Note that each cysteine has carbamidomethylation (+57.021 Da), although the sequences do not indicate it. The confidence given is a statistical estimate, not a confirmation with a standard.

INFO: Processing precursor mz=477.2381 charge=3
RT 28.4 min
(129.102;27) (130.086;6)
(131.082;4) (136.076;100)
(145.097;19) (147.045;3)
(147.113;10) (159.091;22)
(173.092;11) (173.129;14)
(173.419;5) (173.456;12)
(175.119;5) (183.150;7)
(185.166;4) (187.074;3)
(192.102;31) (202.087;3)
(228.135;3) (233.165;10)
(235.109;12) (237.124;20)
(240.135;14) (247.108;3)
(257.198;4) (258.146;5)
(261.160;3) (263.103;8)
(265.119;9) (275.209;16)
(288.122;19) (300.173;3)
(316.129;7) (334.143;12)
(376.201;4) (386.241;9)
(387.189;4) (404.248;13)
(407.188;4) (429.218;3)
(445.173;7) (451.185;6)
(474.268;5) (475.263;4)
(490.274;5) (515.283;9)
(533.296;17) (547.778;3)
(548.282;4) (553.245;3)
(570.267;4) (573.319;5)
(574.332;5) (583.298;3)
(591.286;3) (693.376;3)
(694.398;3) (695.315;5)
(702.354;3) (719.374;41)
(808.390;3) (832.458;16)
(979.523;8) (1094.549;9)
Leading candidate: YTADFLWEEKK
Estimated probability: 0.99
Formula: C68H96N14O20
Theoretical neutral mass: 1428.6925 Da
Mass error: -0.0 ppm
Explained intensity: 75%
Protein: Fructose-bisphosphate aldolase class 1 (fda, Q8RGH3)
Measured neutral mass: 1428.692 Da
Peak annotations: y1-H2O = 129.10, y1-NH3 = 130.09, Imm-Y = 136.08, internal-TA-CO = 145.10, y1 = 147.11, Imm-W = 159.09, internal-TA = 173.09, internal-AD = 187.07, internal-FL-CO = 233.17, internal-DF-CO = 235.11, a2 = 237.12, b2-H2O = 247.11, y2-H2O = 257.20, y4-H2O^2 = 258.15, internal-FL = 261.16, internal-DF = 263.10, b2 = 265.12, y2 = 275.21, internal-TAD = 288.12, internal-LW = 300.17, internal-WE = 316.13, internal-ADF = 334.14, y3-H2O = 386.24, internal-EEK = 387.19, y3 = 404.25, internal-LWE = 429.22, internal-WEE = 445.17, b4 = 451.19, y7^2 = 490.27, y4-H2O = 515.28, y4 = 533.30, y8^2 = 547.78, y9^2 = 583.30, y5-NH3 = 702.35, y5 = 719.37, y6 = 832.46, y7 = 979.52, y8 = 1094.55

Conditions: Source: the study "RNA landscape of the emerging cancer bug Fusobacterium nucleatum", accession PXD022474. In terms of species, the sample is from Fusobacterium nucleatum subsp. nucleatum ATCC 23726. Conditions of this sample: strain: ATCC 23726. Proteins were digested with trypsin. Run on Orbitrap Fusion, fragmented with HCD.